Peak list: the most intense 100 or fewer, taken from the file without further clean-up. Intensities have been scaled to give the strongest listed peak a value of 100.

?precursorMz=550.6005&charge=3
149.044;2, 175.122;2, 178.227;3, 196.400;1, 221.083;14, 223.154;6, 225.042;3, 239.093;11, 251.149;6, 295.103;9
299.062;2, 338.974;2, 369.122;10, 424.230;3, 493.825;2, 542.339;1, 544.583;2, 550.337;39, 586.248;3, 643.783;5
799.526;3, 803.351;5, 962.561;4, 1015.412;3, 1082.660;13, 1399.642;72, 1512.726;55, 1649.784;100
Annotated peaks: 175.122 (y1 +R), 803.351 (y6), 643.783 (y10++), 1399.642 (y11 +I), 1512.726 (y12 +L), 251.149 (b2 +HL), 424.230 (b7++), 223.154 (a2), 1649.784 (parent)
Shortlist: {"HLIDRPDGTYC[Carbamidomethyl]FR": "confident, 99%"}
Modified residues: carbamidomethylation on C11 | Error: +1.0 ppm | Intensity explained: 66% | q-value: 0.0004 | Stretches of unproven order: D4-D7, G8-F12

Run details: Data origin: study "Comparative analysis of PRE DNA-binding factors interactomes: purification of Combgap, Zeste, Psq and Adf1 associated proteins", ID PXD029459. Origin (species): Drosophila melanogaster. Sample details: strain: S2 cells; material: nuclear extract; extract: immunoprecipitation eluate. The enzyme used for digestion was trypsin. Mass spectrometer used: Orbitrap Fusion Lumos.